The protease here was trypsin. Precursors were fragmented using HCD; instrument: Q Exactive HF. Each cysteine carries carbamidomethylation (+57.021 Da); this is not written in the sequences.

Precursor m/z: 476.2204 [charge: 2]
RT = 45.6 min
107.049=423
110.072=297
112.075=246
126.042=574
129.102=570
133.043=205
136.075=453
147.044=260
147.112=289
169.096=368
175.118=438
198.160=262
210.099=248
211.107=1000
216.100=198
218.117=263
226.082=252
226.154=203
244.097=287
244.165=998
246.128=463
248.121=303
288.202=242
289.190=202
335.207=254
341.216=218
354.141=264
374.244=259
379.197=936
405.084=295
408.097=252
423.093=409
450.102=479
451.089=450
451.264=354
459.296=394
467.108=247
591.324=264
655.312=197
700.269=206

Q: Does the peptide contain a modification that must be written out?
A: Yes. On the peptide: cyclisation to pyroglutamate on the N-terminus and oxidation on M5.

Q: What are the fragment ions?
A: immonium Y 136.075, y1 175.118, b2 226.082, y2 288.202, b4 354.141, y3 451.264, y5-CH4SO 591.324, y5 655.312

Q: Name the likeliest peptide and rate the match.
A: [Gln->pyro-Glu]-QNAGM[Oxidation]YLR
Conf.: near certain

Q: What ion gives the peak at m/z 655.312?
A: Identity of m/z 655.312: y5 - the last 5 residues (GMYLR), charge 1+.

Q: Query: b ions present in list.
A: b2 and b4.

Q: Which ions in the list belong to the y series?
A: y1, y2, y3 and y5.